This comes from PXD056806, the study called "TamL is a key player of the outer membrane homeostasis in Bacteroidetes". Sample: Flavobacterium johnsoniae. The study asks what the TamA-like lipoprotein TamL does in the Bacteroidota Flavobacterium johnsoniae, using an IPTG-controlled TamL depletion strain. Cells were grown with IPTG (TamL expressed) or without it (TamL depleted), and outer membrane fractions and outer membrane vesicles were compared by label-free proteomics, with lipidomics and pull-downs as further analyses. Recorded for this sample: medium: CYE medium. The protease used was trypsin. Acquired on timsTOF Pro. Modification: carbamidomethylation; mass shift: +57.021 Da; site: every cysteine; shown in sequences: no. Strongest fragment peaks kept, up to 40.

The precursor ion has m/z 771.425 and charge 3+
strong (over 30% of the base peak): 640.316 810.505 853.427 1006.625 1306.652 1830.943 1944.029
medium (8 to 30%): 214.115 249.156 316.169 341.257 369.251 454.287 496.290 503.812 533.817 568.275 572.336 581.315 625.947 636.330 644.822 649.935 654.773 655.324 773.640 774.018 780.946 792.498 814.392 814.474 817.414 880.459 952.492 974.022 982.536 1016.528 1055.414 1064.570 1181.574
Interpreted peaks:
640.316  y6
853.427  y8
952.492  y9
1306.652  y12
880.459  y16^2
1830.943  y17
1944.029  y18
1064.570  y20^2
369.251  b4
810.505  b8
454.287  b9^2
1006.625  b10
503.812  b10^2
982.536  b19^2
644.822  y12-H2O^2
792.498  b8-H2O
974.022  b19-NH3^2
341.257  a4
568.275  int PEQVN
Putative peptide: ALAILAKEPVPEQVNVAYGAMK
Certainty: almost certain
PTMs: none | Backbone bonds with an ion: 11 of 21 | Protein's organism: Flavobacterium johnsoniae